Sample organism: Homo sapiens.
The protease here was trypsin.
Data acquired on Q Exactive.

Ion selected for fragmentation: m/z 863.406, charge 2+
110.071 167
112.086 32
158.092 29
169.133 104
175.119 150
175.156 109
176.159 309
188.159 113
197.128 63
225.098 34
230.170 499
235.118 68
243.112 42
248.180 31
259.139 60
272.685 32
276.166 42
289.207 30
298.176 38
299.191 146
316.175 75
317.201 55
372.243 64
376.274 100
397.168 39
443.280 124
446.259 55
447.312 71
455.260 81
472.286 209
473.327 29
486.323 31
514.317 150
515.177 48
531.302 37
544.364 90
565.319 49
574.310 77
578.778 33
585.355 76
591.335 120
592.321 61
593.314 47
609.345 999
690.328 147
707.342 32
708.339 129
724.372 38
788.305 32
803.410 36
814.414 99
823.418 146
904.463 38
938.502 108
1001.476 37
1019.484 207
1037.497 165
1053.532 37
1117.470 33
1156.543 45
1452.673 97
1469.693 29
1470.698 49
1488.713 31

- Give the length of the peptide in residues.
  Its length is 12 residues.

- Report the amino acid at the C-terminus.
  R = arginine.

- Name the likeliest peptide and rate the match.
  1. [TMT6plex]-S[Phospho]FEDLTDHPVTR (very strong)

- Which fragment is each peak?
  [(110.071, "immonium H"), (112.086, "immonium R-NH3"), (158.092, "y1-NH3"), (169.133, "PV-CO internal"), (175.119, "y1"), (197.128, "PV internal"), (230.170, "intact tag"), (235.118, "HP internal"), (259.139, "y2-NH3"), (276.166, "y2"), (298.176, "PVT internal"), (397.168, "b1"), (446.259, "b2-H3PO4"), (455.260, "y4-NH3"), (472.286, "y4"), (578.778, "b8-H3PO4++"), (591.335, "y5-H2O"), (592.321, "y5-NH3"), (609.345, "y5"), (690.328, "b4-H3PO4"), (707.342, "y6-NH3"), (724.372, "y6"), (788.305, "b4"), (803.410, "b5-H3PO4"), (814.414, "p-H3PO4++"), (904.463, "b6-H3PO4"), (938.502, "y8"), (1019.484, "b7-H3PO4"), (1053.532, "y9"), (1117.470, "b7"), (1156.543, "b8-H3PO4")]

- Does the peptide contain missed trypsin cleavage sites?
  Zero.